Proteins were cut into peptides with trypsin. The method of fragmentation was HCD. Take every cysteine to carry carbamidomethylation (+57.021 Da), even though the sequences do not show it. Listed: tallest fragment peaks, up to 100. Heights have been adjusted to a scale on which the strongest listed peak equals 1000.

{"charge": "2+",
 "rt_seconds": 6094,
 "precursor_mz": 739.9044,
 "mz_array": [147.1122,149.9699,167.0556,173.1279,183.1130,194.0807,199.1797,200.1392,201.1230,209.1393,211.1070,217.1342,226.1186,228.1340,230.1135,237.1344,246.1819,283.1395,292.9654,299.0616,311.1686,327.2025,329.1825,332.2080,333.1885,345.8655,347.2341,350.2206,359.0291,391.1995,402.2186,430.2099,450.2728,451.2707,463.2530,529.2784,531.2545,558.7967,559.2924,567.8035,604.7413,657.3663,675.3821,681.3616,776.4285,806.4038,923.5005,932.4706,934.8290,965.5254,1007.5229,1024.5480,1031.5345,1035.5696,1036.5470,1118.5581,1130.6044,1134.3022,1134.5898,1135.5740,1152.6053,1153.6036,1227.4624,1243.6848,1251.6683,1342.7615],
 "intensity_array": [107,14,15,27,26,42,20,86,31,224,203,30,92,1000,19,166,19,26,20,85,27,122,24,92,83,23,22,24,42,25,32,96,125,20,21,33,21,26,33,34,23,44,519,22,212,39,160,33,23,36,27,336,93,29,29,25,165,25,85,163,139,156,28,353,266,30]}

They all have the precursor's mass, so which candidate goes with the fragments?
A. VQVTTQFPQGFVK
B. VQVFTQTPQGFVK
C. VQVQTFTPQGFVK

VQVQTFTPQGFVK, listed as C.

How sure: firm, 99%
Interpreted peaks: y(1) at 147.1122; a(2) at 200.1392; b(2)-NH3 at 211.1070; PQ internal at 226.1186; b(2) at 228.1340; QT internal at 230.1135; y(2) at 246.1819; PQG internal at 283.1395; VQT-H2O internal at 311.1686; b(3) at 327.2025; VQT internal at 329.1825; PQGF internal at 430.2099; y(4) at 450.2728; PQGFV internal at 529.2784; y(10)-H2O++ at 567.8035; y(6) at 675.3821; y(12)-H2O++ at 681.3616; y(7) at 776.4285; y(8) at 923.5005; y(9)-NH3 at 1007.5229; y(9) at 1024.5480; y(10)-H2O at 1134.5898; y(10)-NH3 at 1135.5740; y(10) at 1152.6053; y(10) M+1 at 1153.6036; y(11) at 1251.6683